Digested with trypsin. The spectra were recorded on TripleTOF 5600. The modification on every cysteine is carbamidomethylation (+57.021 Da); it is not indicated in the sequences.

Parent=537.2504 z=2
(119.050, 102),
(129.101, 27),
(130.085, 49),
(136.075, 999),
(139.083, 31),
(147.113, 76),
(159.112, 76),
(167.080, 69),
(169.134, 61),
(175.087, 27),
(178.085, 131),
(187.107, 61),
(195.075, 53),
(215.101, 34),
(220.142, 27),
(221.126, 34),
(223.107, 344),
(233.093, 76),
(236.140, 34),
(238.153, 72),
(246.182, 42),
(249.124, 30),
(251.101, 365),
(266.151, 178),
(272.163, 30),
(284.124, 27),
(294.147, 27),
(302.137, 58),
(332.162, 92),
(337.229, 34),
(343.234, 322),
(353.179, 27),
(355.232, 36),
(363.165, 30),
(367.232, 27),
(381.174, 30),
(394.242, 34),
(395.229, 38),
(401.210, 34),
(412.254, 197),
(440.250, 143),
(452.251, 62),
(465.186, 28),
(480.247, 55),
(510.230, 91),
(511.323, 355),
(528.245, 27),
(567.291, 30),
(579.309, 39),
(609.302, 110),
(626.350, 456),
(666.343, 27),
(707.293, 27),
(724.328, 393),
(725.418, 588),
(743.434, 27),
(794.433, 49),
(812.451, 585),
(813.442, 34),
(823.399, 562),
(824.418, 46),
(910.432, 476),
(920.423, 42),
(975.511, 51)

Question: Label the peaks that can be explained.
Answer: {"y1 +K": 147.113, "y2 +V": 246.182, "y3 +P": 343.234, "y4 +S(+79.97)": 510.230, "y5 +V": 609.302, "y6 +D": 724.328, "y7 +V": 823.399, "y8 +S": 910.432, "b2 +YS": 251.101, "y1-NH3": 130.085, "y4-H3PO4": 412.254, "y5-H3PO4": 511.323, "y6-H3PO4": 626.350, "y6-NH3": 707.293, "y7-H3PO4": 725.418, "y8-H3PO4": 812.451, "b2-H2O": 233.093, "b3-H2O": 332.162, "a2": 223.107, "precursor-H2O 2+": 528.245, "int(SV-CO)": 159.112, "int(SV)": 187.107, "int(VD)": 215.101, "int(SVD-H2O)": 284.124, "int(SVD)": 302.137, "immonium Y": 136.075}

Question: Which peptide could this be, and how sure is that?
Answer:
* YSVDVS(+79.97)PVK | 0.99

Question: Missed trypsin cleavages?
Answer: No.

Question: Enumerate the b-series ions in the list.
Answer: b2.

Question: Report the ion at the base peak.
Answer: The identity of the m/z 136.075 peak is immonium Y: the immonium ion of tyrosine.